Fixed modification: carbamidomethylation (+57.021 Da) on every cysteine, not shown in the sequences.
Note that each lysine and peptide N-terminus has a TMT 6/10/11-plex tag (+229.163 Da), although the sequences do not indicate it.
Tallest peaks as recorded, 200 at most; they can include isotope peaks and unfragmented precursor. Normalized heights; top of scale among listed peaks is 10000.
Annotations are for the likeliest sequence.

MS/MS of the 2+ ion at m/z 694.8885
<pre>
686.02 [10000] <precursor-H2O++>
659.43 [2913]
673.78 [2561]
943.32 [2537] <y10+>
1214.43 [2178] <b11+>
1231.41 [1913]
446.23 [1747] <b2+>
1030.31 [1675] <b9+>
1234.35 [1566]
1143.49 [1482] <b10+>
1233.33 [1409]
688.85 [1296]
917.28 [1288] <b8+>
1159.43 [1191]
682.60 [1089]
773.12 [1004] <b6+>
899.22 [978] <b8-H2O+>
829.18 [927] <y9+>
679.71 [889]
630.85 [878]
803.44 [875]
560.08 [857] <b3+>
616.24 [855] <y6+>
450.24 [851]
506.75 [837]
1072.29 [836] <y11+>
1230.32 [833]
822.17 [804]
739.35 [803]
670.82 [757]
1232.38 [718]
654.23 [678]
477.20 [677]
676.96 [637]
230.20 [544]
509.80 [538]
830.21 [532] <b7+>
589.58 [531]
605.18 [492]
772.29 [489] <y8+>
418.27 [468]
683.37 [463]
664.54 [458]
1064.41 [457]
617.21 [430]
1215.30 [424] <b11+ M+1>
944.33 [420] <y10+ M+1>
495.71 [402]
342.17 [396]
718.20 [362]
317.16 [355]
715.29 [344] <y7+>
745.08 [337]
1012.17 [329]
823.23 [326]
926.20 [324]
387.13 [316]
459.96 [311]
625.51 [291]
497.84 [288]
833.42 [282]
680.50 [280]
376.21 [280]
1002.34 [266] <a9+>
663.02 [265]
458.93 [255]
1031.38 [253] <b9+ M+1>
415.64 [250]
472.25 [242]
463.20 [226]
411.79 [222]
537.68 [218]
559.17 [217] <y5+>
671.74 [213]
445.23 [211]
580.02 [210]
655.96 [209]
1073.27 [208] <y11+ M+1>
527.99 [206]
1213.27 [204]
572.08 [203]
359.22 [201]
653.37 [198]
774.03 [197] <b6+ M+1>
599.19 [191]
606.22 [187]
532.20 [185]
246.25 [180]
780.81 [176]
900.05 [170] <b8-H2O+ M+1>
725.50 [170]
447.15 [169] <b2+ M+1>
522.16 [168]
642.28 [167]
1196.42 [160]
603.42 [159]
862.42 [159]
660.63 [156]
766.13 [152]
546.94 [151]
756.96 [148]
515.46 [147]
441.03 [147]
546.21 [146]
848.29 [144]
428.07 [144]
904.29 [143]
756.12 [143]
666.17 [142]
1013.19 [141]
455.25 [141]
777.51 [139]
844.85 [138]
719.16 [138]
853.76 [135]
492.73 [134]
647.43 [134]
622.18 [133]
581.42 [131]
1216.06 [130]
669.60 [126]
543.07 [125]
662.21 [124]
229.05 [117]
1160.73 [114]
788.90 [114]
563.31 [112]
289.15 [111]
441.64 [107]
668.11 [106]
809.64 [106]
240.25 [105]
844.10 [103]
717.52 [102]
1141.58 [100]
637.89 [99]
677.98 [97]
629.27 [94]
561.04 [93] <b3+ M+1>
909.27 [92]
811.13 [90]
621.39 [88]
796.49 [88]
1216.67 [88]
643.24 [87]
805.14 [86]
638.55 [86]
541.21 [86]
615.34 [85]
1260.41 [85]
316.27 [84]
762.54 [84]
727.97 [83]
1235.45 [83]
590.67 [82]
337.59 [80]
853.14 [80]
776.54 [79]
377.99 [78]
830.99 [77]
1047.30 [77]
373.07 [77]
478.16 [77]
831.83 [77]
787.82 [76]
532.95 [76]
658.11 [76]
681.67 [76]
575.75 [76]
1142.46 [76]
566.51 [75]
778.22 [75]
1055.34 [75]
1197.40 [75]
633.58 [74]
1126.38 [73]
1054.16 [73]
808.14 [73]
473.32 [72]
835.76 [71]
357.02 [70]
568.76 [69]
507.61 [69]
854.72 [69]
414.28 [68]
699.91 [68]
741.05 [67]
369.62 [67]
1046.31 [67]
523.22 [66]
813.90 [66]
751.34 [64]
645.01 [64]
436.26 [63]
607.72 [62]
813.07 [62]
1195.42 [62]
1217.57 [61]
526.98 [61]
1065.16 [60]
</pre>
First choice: SENGGVGSLLAR (confidence 0.99)
Elemental formula: C55[13C]4H102N17[15N]O20 | Monoisotopic mass: 1387.7622 Da | Mass error: +0.2 ppm | Matched intensity: 38% | Bonds covered: 11 of 11 | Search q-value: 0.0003 | Protein's organism: Mus musculus | Observed mass: 1387.762 Da | Order taken from the database: none

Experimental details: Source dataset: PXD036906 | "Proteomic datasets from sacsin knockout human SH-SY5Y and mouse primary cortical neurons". Material from Mus musculus was analysed. Peptides were generated by digestion with trypsin. Frag. method: CID. Fragment masses are of low resolution, good to about 0.5 m/z.